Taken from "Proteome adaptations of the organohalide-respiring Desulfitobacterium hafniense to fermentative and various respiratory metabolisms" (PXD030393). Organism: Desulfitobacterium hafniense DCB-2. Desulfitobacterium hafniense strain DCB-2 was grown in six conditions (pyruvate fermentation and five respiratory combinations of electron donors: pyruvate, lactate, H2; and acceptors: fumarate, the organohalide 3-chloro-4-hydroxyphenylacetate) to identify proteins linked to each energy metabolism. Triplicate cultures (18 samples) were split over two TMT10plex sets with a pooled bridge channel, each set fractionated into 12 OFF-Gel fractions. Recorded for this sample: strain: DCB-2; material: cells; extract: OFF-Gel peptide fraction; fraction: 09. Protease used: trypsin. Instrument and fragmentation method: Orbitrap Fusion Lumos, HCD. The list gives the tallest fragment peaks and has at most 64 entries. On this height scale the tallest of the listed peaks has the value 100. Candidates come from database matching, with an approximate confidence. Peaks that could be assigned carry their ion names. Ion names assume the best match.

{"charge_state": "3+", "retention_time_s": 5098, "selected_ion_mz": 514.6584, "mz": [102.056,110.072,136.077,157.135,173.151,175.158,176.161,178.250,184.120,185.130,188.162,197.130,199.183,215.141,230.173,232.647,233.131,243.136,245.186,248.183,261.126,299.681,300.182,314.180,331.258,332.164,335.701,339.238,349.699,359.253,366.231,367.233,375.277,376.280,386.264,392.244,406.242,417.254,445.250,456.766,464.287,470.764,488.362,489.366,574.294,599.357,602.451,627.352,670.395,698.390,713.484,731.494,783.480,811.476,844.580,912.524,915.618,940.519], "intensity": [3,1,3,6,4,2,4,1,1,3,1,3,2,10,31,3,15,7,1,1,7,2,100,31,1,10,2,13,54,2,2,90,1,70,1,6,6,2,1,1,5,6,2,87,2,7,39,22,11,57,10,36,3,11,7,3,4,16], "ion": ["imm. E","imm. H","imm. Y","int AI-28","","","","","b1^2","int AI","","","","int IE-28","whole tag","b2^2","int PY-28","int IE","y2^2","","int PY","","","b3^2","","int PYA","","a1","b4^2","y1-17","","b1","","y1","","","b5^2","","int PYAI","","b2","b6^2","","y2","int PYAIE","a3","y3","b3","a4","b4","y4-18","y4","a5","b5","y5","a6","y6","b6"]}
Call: [TMT6plex]-HPYAIEILK[TMT6plex]
How sure: confident
Modifications: a TMT 6/10/11-plex tag on the N-terminus and a TMT 6/10/11-plex tag on K9; Elemental formula: C68[13C]8H122N14[15N]2O17; Calculated monoisotopic mass: 1540.9383 Da; Share of listed intensity explained: 83%; Backbone bonds with an ion: 8 of 8; Order not fixed by the main ion series: none